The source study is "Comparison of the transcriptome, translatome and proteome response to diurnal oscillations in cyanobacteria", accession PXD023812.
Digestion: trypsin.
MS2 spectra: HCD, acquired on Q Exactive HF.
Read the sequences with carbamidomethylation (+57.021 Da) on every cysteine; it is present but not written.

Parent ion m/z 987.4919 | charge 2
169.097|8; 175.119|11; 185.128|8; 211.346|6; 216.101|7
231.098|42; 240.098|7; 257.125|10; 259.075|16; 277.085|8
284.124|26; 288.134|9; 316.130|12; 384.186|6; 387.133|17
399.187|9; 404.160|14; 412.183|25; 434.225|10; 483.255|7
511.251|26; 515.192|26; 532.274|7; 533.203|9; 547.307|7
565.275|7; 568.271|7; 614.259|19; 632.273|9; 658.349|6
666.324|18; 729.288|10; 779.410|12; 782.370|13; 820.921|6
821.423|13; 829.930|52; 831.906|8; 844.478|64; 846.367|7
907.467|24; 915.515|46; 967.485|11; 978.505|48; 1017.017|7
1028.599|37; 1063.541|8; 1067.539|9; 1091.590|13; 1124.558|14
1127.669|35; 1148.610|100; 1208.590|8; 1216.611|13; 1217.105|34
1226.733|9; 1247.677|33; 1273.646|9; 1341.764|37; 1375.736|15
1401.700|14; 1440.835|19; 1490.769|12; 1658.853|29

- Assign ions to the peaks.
  * 175.12 = y1
* 565.28 = y5
* 666.32 = y6
* 779.41 = y7
* 907.47 = y8
* 978.51 = y9
* 1091.59 = y10
* 1148.61 = y11
* 1247.68 = y12
* 1375.74 = y13
* 1490.77 = y14
* 1658.85 = y16
* 829.93 = y16++
* 316.13 = b2
* 820.92 = y16-H2O++
* 821.42 = y16-NH3++
* 288.13 = a2
* 284.12 = internal PAD
* 412.18 = internal PADQ
* 511.25 = internal PADQV
* 568.27 = internal PADQVG

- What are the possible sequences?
  WEPADQVGLAQLTGTTMR
Match probability: 0.99
Probable second peptide in the scan: EM[Oxidation]QQVDVVIAPSLLTEGK, charge 2, m/z 987.02; its peaks: b2 277.09, y4 434.23, b4 533.20, y5 547.31, b5 632.27, y8 844.48, b7 846.37, y9 915.52, y10 1028.60, y11 1127.67, y12 1226.73, y13 1341.76, y14 1440.84